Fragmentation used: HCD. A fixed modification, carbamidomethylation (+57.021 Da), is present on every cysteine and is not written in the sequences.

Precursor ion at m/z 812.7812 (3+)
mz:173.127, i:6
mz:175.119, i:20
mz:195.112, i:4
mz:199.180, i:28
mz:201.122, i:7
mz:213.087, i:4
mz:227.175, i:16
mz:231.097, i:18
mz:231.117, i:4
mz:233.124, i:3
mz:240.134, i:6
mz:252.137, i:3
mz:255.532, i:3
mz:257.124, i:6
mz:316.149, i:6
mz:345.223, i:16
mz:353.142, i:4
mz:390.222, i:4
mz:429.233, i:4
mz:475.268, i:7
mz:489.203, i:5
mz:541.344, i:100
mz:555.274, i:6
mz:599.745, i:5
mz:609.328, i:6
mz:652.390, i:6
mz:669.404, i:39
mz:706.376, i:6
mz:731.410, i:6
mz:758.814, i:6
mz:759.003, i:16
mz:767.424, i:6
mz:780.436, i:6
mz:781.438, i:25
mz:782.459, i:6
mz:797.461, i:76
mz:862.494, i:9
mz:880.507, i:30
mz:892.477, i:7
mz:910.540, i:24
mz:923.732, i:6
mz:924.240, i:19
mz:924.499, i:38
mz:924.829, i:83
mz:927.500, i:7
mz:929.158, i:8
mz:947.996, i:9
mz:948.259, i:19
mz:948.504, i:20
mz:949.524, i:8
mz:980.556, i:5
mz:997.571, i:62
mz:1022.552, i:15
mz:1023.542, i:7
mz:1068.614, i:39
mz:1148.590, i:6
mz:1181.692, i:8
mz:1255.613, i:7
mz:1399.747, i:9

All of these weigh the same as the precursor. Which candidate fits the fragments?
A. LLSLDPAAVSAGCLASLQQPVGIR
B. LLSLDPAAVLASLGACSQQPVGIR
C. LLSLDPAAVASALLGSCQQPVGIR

Result: A, LLSLDPAAVSAGCLASLQQPVGIR.

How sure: 99%
Peak annotations:
- 175.119: y1 +R
- 345.223: y3 +GI
- 541.344: y5 +PV
- 669.404: y6 +Q
- 797.461: y7 +Q
- 910.540: y8 +L
- 997.571: y9 +S
- 1068.614: y10 +A
- 1181.692: y11 +L
- 947.996: y19^2
- 227.175: b2 +LL
- 781.438: b8
- 880.507: b9 +V
- 1255.613: b13
- 780.436: y7-NH3
- 980.556: y9-NH3
- 862.494: b9-H2O
- 949.524: b10-H2O
- 199.180: a2
- 173.127: internal LS-CO
- 201.122: internal LS
- 213.087: internal DP
- 240.134: internal PAA
- 257.124: internal QQ
- 316.149: internal SLD
- 429.233: internal LSLD
- 948.504: y19^2 13C